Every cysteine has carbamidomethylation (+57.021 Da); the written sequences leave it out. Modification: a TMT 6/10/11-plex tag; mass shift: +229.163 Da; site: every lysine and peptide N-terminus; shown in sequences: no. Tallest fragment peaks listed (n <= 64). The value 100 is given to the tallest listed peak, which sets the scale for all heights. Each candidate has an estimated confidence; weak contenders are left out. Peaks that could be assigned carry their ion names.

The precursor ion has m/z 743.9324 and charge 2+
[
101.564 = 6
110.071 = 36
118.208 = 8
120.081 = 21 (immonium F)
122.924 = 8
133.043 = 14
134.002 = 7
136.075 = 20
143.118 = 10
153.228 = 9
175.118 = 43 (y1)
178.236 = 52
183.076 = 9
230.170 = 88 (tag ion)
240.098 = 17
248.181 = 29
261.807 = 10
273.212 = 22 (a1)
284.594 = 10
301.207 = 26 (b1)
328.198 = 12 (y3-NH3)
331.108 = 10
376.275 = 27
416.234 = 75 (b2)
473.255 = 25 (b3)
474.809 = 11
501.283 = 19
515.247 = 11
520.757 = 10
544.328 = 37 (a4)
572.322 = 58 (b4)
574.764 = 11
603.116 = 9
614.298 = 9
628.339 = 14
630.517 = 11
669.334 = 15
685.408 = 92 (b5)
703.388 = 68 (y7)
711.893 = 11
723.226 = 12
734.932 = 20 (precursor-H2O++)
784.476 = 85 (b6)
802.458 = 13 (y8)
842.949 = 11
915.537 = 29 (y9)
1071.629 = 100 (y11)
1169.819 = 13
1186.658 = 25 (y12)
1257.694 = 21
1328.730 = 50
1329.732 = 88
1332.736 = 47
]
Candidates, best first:
- ADGVLVPGGFGIR [99%]
Formula: C65[13C]4H112N17[15N]O18
Calculated mass: 1485.8507 Da
Intensity explained: 56%
Bonds covered: 7 of 12
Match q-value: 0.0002
Source protein: CTP synthase (CTPS2, A0ABI7W2S4)
Protein positions: 410-422
Species: Felis catus
Order not fixed by the main ion series: P7-I12

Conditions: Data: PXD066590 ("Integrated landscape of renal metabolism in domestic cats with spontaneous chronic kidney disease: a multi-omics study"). Sampled organism(s): Felis catus. The sample: material: kidney medulla. enzyme=trypsin. Mass spectrometer used: Orbitrap Fusion Lumos.